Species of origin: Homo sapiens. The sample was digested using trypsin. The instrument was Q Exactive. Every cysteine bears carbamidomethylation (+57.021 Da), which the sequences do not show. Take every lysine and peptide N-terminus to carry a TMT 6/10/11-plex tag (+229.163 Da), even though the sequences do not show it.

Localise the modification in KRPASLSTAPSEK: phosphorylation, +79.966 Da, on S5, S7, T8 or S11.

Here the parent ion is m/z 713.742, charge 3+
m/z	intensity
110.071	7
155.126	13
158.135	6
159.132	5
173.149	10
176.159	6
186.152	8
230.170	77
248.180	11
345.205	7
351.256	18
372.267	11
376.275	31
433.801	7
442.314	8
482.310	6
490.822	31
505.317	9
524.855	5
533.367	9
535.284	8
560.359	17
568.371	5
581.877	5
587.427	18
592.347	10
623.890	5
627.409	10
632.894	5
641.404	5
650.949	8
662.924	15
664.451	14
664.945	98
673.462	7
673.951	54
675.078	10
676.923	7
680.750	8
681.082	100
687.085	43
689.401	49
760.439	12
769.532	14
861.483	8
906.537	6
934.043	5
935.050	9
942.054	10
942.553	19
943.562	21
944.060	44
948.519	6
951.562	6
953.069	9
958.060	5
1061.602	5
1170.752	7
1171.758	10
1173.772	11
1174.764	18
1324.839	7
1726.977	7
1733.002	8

The modification must be on S5, not on S7, to fit y7 at 948.519 and y8 at 1061.602. Fits S5, not T8: y6 at 861.483, y7 at 948.519 and y8 at 1061.602. The ions y3 at 592.347, y4 at 689.401 and y5 at 760.439 fit S5 and not S11. The peptide is KRPAS[+79.9663]LSTAPSEK, with the modification on S5.

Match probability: 99%
Fragment assignments:
681.08  prec-H3PO4^3
230.17  cleaved tag
689.40  y4
490.82  b5-H3PO4^2
376.28  y1
587.43  b1
760.44  y5
372.27  b2^2
592.35  y3
505.32  y2
861.48  y6
345.21  y4^2
676.92  b9-H3PO4^2
948.52  y7
1061.60  y8
641.40  b8-H3PO4^2